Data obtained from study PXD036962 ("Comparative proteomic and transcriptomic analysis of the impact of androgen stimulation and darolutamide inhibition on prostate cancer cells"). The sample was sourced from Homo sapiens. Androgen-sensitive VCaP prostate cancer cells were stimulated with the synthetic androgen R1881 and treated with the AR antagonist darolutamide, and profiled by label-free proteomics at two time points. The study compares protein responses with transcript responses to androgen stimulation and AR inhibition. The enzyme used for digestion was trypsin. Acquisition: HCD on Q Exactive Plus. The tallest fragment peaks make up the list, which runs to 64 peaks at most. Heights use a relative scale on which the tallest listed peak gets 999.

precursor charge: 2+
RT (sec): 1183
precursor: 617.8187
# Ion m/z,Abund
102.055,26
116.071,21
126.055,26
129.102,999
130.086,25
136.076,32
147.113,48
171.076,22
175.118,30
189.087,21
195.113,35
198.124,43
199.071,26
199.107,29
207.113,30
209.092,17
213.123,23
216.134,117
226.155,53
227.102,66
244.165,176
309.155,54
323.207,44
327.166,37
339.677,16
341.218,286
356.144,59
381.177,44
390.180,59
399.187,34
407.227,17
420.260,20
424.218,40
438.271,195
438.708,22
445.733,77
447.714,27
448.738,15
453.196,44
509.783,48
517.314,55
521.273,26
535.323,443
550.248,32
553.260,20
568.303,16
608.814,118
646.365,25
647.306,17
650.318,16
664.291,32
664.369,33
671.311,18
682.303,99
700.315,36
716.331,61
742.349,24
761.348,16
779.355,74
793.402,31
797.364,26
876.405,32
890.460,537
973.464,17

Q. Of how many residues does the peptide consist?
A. It has 11 residues.

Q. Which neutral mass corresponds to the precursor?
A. Using (m/z − 1.00728) × 2, the mass is 1233.623 Da.

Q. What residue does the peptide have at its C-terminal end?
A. Lysine (K).

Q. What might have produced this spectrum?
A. ESKPEEPPPPK
Certainty: firm, 99%

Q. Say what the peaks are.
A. a1 (102.055), y1-H2O (129.102), y1-NH3 (130.086), y1 (147.113), a2 (189.087), int PP (195.113), int SK-H2O (198.124), b2-H2O (199.071), int PE-CO (199.107), int PE-H2O (209.092), int SK (216.134), y2-H2O (226.155), int PE (227.102), y2 (244.165), y3-H2O (323.207), b3-H2O (327.166), y3 (341.218), int PEE (356.144), b7-H2O++ (390.180), b7++ (399.187), y4-H2O (420.260), b4-H2O (424.218), y4 (438.271), b8-H2O++ (438.708), y8++ (445.733), b8++ (447.714), int PEEP (453.196), y9++ (509.783), y5 (535.323), int PEEPP (550.248), b5-H2O (553.260), precursor-H2O++ (608.814), int PEEPPP (647.306), y6 (664.369), b6-H2O (682.303), b6 (700.315), b7-H2O (779.355), y7 (793.402), b7 (797.364), b8-H2O (876.405), y8 (890.460), b9-H2O (973.464)

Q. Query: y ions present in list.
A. y1, y2, y3, y4, y5, y6, y7, y8 and y9.